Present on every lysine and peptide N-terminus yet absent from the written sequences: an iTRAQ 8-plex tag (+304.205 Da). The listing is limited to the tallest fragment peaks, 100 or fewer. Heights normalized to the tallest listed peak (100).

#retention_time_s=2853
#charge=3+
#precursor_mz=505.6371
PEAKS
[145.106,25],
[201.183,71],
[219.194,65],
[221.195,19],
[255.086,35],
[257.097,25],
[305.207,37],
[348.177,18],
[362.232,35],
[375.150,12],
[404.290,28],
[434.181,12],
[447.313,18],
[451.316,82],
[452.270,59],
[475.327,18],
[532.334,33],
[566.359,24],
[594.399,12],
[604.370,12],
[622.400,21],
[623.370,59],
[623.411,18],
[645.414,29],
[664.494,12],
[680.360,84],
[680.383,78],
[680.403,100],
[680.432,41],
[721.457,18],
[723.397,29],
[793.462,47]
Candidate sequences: {"FLDLVGDK": 0.99}
Modifications: only the fixed ones; Backbone bonds with an ion: 6 of 7; Source protein: Neopullulanase (TEU_03500, A0A097QSP9); Residues: 507-514; Protein's organism: Thermococcus eurythermalis; Precursor neutral mass: 1513.889 Da; Residues whose order the peaks leave open: L2-D3
Assignments:
* 305.21 = cleaved tag
* 451.32 = y1
* 452.27 = b1
* 532.33 = y7^2
* 566.36 = y2
* 623.37 = y3
* 680.38 = b3
* 793.46 = b4

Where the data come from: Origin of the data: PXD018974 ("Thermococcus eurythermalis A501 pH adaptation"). The sample was obtained from Thermococcus eurythermalis. Experimental condition: strain: A501; material: cells; medium: Thermococcales rich medium; time: mid-exponential phase; mixed conditions: pH 4, pH 7 (control), pH 9; genome: CP008887-CP008888. Digestion was done with trypsin. Spectra were acquired on TripleTOF 5600.